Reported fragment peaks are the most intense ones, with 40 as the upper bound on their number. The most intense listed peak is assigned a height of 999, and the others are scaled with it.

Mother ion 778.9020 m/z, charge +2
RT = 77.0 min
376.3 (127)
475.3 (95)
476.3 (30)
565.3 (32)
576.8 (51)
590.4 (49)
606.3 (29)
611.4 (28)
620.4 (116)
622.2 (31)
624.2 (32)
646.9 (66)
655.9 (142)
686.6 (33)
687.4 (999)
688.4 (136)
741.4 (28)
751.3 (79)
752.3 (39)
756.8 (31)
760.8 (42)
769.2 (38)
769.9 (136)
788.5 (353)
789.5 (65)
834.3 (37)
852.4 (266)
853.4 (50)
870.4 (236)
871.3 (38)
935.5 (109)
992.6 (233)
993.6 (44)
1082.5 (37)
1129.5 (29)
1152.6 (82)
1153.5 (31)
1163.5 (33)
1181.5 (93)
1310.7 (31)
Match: FVASC(cam)GFTPDVK(tmt)
Confidence in the match: firm
Formula: C68[13C]4H110N15[15N]O20S
Theoretical neutral mass: 1555.7908 Da
Precursor error: -0.8 ppm
Explained intensity: 91%
Source protein: Transducin beta-like protein 2 (TBL2, Q9Y4P3)
Residues: 243-254
Residues the ladder does not order: F1-V2
Peaks accounted for:
mz,ion
376.3,y1 +K(tmt)
475.3,y2 +V
590.4,y3 +D
687.4,y4 +P
788.5,y5 +T
935.5,y6 +F
992.6,y7 +G
1152.6,y8 +C(cam)
576.8,y8^2+
620.4,y9^2+ +S
1310.7,y10 +A
655.9,y10^2+
565.3,b5
622.2,b6 +G
769.2,b7 +F
870.4,b8 +T
1082.5,b10 +PD
1181.5,b11 +V
611.4,y9-H2O^2+
751.3,b7-H2O
852.4,b8-H2O
1163.5,b11-H2O
741.4,a7
769.9,precursor-H2O^2+
476.3,y2 isotope
688.4,y4 isotope
752.3,b7-H2O isotope
789.5,y5 isotope
871.3,b8 isotope
993.6,y7 isotope

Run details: Sampled organism(s): Homo sapiens. Sample conditions: strain: SH-SY5Y; material: cell lysate; extract: streptavidin enrichment of probe-labelled proteins. Cleaved with trypsin. Precursors were fragmented using CID; instrument: Orbitrap Fusion Lumos. Fragment tolerance: 0.5 m/z.